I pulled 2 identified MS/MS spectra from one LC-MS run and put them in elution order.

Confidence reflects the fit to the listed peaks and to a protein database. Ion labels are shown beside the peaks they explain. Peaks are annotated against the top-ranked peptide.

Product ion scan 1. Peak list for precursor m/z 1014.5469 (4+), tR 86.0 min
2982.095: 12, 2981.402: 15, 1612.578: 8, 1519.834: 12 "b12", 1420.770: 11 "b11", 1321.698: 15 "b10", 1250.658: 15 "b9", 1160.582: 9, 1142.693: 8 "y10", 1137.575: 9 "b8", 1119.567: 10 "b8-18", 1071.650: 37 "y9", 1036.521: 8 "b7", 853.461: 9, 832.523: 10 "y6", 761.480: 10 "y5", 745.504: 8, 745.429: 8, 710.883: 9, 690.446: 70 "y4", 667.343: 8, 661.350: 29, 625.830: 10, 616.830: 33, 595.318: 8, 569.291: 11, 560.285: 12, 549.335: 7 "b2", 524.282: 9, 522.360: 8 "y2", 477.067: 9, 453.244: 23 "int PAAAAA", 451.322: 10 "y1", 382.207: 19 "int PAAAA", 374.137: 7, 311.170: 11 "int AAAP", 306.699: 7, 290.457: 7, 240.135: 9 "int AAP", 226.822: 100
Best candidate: [TMTpro]-MITGAEQ[Deamidated]TIAVVNAQEEEVAAAPAAAAAPAAAAPAAK[TMTpro], 0.85
Modifications: a TMTpro tag on the N-terminus, deamidation on Q7 and a TMTpro tag on K37 | Calculated mass: 4054.1542 Da

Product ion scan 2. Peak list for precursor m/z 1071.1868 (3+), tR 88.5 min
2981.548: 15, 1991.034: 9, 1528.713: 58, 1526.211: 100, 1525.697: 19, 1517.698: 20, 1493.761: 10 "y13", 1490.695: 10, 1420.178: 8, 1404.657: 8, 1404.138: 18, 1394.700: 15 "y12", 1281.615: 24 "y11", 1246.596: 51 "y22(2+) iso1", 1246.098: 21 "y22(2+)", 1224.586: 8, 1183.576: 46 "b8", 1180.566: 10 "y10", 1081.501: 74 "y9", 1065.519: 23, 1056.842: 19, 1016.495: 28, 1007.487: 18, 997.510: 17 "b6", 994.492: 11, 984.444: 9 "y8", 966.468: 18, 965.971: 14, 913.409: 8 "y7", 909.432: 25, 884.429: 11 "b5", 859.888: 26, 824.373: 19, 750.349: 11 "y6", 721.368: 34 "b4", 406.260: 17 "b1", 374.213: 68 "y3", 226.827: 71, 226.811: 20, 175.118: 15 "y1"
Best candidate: [TMTpro]-TAEDYLGEPVTEAVITVPAYFNDAQR with a calcium ion in place of two protons (+37.947 Da) (unlocalised), 0.90

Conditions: The protease used was trypsin. Instrument: Orbitrap Fusion Lumos.